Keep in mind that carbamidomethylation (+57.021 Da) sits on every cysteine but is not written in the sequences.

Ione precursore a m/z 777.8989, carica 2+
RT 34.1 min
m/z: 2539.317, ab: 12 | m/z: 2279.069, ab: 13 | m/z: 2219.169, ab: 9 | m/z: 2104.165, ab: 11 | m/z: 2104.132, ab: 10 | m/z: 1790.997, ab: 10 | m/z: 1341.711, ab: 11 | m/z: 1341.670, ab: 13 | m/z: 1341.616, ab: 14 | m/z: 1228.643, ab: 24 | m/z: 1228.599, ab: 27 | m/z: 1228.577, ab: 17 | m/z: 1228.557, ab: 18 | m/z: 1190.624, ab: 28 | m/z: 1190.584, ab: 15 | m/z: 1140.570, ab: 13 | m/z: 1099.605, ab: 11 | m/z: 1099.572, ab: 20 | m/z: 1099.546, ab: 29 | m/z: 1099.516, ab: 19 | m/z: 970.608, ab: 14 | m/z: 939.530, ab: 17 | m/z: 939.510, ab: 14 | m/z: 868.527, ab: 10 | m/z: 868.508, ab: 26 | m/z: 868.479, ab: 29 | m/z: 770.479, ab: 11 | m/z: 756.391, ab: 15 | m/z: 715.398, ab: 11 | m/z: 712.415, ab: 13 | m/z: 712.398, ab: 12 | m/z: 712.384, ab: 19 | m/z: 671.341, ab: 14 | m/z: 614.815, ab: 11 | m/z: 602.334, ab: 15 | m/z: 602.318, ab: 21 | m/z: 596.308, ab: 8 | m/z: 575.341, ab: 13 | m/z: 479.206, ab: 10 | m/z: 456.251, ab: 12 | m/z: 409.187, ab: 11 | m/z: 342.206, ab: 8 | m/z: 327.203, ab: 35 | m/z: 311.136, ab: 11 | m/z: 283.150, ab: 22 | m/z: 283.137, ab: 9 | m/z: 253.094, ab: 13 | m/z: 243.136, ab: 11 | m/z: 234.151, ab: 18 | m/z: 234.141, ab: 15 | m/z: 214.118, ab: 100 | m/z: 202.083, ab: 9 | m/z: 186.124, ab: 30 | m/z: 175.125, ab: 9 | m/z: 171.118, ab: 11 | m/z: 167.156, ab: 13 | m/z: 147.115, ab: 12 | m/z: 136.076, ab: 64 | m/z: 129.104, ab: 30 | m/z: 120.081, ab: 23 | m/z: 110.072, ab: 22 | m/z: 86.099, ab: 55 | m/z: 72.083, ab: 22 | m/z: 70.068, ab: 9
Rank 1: [Carbamyl]-AVLECAGVHDILSK (probable)
Calculated mass: 1553.7872 Da | Protein: Small ribosomal subunit protein uS5 (rpsE, A0A423V2L3) | Location: 136-149 | Organism: Streptomyces globisporus | Observed mass: 1553.783 Da
Explained peaks:
214.118: b2
86.099: immonium L/I
327.203: b3
186.124: a2
1099.546: y10
868.479: y8
1228.599: y11
72.083: immonium V
110.072: immonium H
939.530: y9
234.141: y2
1190.584: b11-H2O
671.341: y12++
575.341: y5
253.094: internal-HD
1341.670: y12
456.251: b4
712.398: y6
147.115: y1
614.815: y11++
243.136: internal-LE

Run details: Species of origin: Streptomyces globisporus. Streptomyces isolates from the rhizosphere of wild medicinal plants are screened for novel bioactive compounds, with shotgun proteomics used to support discovery and characterization. Isolates were grown in ISP-4 broth for three days and their intracellular proteins were profiled. Mycelium sonicated in ammonium bicarbonate, TCA/acetone precipitation, DTT reduction, iodoacetamide alkylation, trypsin/LysC digestion; microflow C18 LC (90 min gradient) on a TripleTOF 5600, positive ESI, data-dependent acquisition. Sample details: material: mycelium; setting: rhizosphere isolate of wild medicinal plants; medium: ISP-4 broth; time: 3 days growth; extract: intracellular proteins, tryptic digest. Digest: trypsin. Instrument = TripleTOF 5600.